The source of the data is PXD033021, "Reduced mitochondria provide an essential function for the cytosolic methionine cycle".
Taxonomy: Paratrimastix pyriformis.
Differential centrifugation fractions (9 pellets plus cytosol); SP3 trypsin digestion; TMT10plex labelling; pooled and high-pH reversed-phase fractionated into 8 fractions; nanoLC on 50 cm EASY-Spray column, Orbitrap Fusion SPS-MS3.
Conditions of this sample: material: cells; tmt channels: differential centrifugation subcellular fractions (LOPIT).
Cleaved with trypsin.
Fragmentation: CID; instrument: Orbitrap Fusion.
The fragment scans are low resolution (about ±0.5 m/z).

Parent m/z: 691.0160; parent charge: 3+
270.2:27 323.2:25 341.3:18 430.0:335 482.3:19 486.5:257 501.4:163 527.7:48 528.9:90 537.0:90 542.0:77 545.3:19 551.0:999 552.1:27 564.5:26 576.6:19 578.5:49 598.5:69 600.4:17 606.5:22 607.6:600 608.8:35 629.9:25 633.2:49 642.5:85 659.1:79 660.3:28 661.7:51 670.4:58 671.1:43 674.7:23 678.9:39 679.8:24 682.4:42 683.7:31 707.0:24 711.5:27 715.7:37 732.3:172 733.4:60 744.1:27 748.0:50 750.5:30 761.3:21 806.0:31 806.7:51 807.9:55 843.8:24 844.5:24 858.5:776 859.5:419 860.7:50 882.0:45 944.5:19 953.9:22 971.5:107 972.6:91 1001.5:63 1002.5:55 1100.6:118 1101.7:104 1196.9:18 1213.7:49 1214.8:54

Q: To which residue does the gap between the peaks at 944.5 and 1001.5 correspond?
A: The gap equals 57.0 and corresponds to glycine (G), which has a residue mass of 57.0.

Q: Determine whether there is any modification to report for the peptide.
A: Yes, a TMT 6/10/11-plex tag on the N-terminus and carbamidomethylation on C1.

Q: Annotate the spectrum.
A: 551.0 -> b(8)^2; 858.5 -> y(7); 607.6 -> b(9)^2; 859.5 -> y(7) iso1; 430.0 -> y(7)^2; 486.5 -> y(8)^2; 732.3 -> b(4); 501.4 -> b(7)^2; 1100.6 -> b(8); 971.5 -> y(8); 1101.7 -> b(8) iso1; 1001.5 -> b(7); 733.4 -> b(4) iso1; 670.4 -> y(12)^2; 1213.7 -> b(9); 270.2 -> y(2)-H2O; 564.5 -> y(10)^2; 761.3 -> y(6); 545.3 -> y(4); 944.5 -> b(6)

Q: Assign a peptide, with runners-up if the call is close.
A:
1. (+229.16)-C(+57.02)DLNPDGVLPTDQELR (firm, 99%)